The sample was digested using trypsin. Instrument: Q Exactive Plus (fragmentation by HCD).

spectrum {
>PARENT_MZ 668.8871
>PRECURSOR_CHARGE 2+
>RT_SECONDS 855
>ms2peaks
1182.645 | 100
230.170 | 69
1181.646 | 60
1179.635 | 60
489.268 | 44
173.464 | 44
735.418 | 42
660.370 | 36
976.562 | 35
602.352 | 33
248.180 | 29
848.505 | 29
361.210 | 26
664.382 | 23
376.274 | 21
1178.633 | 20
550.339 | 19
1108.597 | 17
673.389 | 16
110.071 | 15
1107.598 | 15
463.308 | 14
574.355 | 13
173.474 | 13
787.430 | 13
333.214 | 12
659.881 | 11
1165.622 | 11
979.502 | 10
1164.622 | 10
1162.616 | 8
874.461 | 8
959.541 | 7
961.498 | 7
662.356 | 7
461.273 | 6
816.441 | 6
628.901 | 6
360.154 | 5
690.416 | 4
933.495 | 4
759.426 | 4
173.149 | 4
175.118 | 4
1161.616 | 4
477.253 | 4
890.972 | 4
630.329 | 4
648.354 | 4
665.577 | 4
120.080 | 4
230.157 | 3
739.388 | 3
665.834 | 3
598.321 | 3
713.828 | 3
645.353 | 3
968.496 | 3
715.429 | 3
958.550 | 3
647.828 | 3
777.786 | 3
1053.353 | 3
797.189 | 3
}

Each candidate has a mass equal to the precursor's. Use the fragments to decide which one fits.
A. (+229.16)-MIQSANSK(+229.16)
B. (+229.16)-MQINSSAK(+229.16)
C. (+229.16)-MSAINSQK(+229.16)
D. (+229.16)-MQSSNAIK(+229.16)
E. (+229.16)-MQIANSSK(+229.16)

Option E: (+229.16)-MQIANSSK(+229.16). Compare the matched b and y ions: 8 for A, 8 for B, 4 for C, 6 for D and 14 for E.

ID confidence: 99%
Peak assignments: cleaved tag = 230.170; a1 = 333.214; int. ANSS = 360.154; b1 = 361.210; y1 = 376.274; a2 = 461.273; y2 = 463.308; b2 = 489.268; y3 = 550.339; a3 = 574.355; b3 = 602.352; prec-H2O(2+) = 659.881; prec-NH3(2+) = 660.370; y4 = 664.382; b4 = 673.389; y5 = 735.418; b5 = 787.430; y6 = 848.505; b6 = 874.461; a7 = 933.495; y7-H2O = 958.550; y7-NH3 = 959.541; b7 = 961.498; y7 = 976.562